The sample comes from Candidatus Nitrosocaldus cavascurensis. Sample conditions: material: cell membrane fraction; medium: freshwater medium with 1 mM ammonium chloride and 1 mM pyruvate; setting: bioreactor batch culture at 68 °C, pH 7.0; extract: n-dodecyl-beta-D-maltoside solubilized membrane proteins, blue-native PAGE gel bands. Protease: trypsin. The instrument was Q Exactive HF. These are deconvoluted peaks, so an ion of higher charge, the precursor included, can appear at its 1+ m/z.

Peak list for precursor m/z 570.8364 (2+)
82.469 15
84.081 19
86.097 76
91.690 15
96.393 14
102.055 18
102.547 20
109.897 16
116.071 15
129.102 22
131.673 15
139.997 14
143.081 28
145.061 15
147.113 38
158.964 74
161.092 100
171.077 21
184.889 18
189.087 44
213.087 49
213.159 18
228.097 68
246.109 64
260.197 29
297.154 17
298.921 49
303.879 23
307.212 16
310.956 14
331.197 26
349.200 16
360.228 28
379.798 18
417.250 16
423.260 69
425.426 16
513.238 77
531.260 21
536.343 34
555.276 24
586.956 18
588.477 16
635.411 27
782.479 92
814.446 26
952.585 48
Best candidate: TSGLFVIYLK
Est. probability: 0.99
Chemical formula: C56H89N11O14
Precursor error: -0.7 ppm
Share of listed intensity explained: 55%
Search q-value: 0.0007
Source protein: Putative Surface associated S-layer protein (NCAV_0187, A0A2K5AP30)
Taxon: Candidatus Nitrosocaldus
Peak annotations:
82.469 15 ?
84.081 19 imm(K-17)
86.097 76 imm(L/I)
91.690 15 ?
96.393 14 ?
102.055 18 ?
102.547 20 ?
109.897 16 ?
116.071 15 ?
129.102 22 y1-18
131.673 15 ?
139.997 14 ?
143.081 28 ?
145.061 15 SG internal
147.113 38 y1
158.964 74 ?
161.092 100 a2
171.077 21 b2-18
184.889 18 ?
189.087 44 b2
213.087 49 ?
213.159 18 VI internal
228.097 68 b3-18
246.109 64 b3
260.197 29 y2
297.154 17 ?
298.921 49 ?
303.879 23 ?
307.212 16 ?
310.956 14 ?
331.197 26 ?
349.200 16 ?
360.228 28 LFV internal
379.798 18 ?
417.250 16 GLFV internal
423.260 69 y3
425.426 16 ?
513.238 77 ?
531.260 21 ?
536.343 34 y4
555.276 24 ?
586.956 18 ?
588.477 16 ?
635.411 27 y5
782.479 92 y6
814.446 26 ?
952.585 48 y8